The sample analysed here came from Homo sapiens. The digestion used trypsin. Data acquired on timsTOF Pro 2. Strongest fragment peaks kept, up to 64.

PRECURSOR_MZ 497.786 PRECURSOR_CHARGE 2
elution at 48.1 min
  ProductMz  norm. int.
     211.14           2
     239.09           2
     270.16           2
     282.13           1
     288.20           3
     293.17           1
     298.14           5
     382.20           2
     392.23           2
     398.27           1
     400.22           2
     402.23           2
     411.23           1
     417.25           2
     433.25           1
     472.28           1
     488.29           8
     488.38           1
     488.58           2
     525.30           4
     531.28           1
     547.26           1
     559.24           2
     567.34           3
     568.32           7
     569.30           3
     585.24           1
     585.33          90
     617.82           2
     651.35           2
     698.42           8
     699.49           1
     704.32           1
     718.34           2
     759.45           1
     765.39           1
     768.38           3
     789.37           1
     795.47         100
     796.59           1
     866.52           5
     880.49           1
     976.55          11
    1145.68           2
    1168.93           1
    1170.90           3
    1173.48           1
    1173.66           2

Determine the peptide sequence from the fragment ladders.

The precursor's neutral mass is 993.557 Da, given m/z 497.786 and charge 2+.

y series, C-terminal end first, starting from the mass of water plus a proton (19.018):
y2 288.20: +269.18 = a gap that could be L/I + R
y3 417.25: +129.05 = E
y4 488.29: +71.04 = A
y5 585.33: +97.04 = P
y6 698.42: +113.09 = L/I
y7 795.47: +97.05 = P
y8 866.52: +71.05 = A
Step from the last y ion to MH+: 128.04 = Q

Putting the steps together: QAPLPAE<269.18>. This is not a full sequence. Mass does not tell L from I, so L stands for either.

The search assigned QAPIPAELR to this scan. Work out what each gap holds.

269.18: LR, 269.185 by calculation
The peptide's calculated mass is 993.561 Da.

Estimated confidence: high
Interpreted peaks: 288.20 = y2; 293.17 = y5^2+; 298.14 = int(PAE); 392.23 = b4-H2O; 400.22 = y3-NH3; 411.23 = int(IPAE); 417.25 = y3; 488.29 = y4; 568.32 = y5-NH3; 585.33 = y5; 698.42 = y6; 795.47 = y7; 866.52 = y8